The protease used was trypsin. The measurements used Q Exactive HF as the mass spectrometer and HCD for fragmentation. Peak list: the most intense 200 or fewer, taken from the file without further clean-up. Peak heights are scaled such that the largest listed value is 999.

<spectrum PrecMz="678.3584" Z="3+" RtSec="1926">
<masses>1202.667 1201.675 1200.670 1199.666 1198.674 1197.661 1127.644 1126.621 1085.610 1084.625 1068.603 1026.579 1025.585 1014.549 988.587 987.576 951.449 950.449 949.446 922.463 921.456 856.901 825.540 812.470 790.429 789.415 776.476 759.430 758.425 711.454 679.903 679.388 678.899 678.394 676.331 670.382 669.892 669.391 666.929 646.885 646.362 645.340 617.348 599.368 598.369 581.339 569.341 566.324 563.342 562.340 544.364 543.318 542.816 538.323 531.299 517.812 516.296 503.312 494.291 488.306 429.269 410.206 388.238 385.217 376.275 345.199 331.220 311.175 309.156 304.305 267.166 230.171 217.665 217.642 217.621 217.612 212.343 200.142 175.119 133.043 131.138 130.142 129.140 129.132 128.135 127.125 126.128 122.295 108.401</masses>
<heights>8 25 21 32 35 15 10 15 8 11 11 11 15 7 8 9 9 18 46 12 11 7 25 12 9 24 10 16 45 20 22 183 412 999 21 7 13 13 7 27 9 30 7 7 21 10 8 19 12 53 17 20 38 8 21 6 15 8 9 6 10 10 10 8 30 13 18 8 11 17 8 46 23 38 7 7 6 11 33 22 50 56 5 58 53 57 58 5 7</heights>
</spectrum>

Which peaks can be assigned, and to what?
129.132 is reporter ion, 126.128 is reporter ion, 127.125 is reporter ion, 130.142 is reporter ion, 128.135 is reporter ion, 562.340 is y3, 131.138 is reporter ion, 949.446 is b6, 230.171 is cleaved tag, 542.816 is y8^2+, 376.275 is y1, 789.415 is b5, 133.043 is immonium C(cam), 676.331 is b4, 543.318 is y8^2+ isotope, 950.449 is b6 isotope, 331.220 is b1, 516.296 is b3, 563.342 is y3 isotope, 922.463 is a6 isotope, 309.156 is internal PPN, 921.456 is a6, 1084.625 is y8, 410.206 is internal PPNT, 388.238 is b2, 776.476 is y5, 987.576 is y7, 494.291 is y7^2+, 951.449 is b6 2nd isotope, 988.587 is y7 isotope, 488.306 is a3, 129.140 is reporter ion

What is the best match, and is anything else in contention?
#1 [+229.1629]-TGQC[+57.0215]IC[+57.0215]PPNTIGEK[+229.1629], probability 99%
Looks chimeric with: [+229.1629]-TGQEIPVNLR/2 at m/z 678.40, with 175.119 is y1, 598.369 is y5, 645.340 is b4, 711.454 is y6, 758.425 is b5, 1025.585 is y9